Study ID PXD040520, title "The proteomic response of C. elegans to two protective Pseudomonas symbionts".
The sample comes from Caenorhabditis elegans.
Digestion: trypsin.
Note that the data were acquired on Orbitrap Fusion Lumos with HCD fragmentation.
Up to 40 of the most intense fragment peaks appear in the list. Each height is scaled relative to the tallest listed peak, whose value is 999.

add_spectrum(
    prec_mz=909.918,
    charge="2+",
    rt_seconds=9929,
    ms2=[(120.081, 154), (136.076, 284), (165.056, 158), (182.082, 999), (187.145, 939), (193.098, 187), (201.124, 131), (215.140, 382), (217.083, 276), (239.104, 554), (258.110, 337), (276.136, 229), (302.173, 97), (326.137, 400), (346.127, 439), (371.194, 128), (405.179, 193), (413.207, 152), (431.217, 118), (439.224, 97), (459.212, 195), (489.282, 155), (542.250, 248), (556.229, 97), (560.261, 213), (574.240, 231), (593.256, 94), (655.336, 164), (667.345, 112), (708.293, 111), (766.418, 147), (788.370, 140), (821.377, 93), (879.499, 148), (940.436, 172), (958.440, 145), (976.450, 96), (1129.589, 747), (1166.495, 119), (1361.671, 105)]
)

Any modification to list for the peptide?
The answer is no.

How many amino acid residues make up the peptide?
Its length is 16 residues.

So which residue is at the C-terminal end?
Tyrosine (Y)

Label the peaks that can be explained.
- 182.082: y1 +Y
- 239.104: y2 +G
- 326.137: y3 +S
- 439.224: y4 +L
- 215.140: b2 +TI
- 302.173: b3 +S
- 431.217: b4 +E
- 560.261: b5 +E
- 788.370: b7 +LD
- 976.450: b9 +ST
- 413.207: b4-H2O
- 542.250: b5-H2O
- 655.336: b6-H2O
- 958.440: b9-H2O
- 187.145: a2
- 201.124: IS internal
- 217.083: SE internal
- 258.110: QE internal
- 276.136: FQ internal
- 346.127: SEE internal
- 371.194: QEL internal
- 405.179: FQE internal
- 459.212: ISEE internal
- 120.081: imm(F)
- 136.076: imm(Y)

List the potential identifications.
TISEELDSTFQELSGY
Confidence in the match: 99%

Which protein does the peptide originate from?
Tropomyosin isoforms a/b/d/f (lev-11, Q22866), residues 269 to 284.

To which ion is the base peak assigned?
What appears at m/z 182.082 is y1, namely the last residue (Y), charge 1+.